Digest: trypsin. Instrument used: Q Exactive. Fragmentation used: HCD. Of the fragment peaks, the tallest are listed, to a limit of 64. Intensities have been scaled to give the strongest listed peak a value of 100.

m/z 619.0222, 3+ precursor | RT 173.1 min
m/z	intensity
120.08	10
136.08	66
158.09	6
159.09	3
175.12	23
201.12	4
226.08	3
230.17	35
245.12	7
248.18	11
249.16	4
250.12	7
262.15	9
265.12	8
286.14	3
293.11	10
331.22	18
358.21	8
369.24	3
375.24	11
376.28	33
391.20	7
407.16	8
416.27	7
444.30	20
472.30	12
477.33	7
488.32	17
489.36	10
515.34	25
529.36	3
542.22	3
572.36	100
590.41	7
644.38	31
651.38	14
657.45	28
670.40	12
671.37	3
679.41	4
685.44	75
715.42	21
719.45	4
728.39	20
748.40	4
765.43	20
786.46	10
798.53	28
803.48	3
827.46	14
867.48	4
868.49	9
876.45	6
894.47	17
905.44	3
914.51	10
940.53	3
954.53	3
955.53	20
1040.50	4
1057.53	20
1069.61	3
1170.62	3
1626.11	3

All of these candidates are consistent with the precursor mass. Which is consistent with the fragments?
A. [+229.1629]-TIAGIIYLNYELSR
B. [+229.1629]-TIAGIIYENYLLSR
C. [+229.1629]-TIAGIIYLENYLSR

B, namely [+229.1629]-TIAGIIYENYLLSR. Count of matched b and y ions: 13 for A, 15 for B and 13 for C.

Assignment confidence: 99%
Ion assignments: immonium Y = 136.08, y1-NH3 = 158.09, y1 = 175.12, int. LS = 201.12, cleaved tag = 230.17, y2-NH3 = 245.12, y2 = 262.15, int. YE-CO = 265.12, int. YE = 293.11, b1 = 331.22, y3-NH3 = 358.21, y3 = 375.24, int. NYL = 391.20, int. YEN = 407.16, b2 = 444.30, y4 = 488.32, b3 = 515.34, b4 = 572.36, y5 = 651.38, a5 = 657.45, b5 = 685.44, y6-NH3 = 748.40, y6 = 765.43, b6 = 798.53, y7-H2O = 876.45, y7 = 894.47, y8-NH3 = 1040.50, y8 = 1057.53, y9 = 1170.62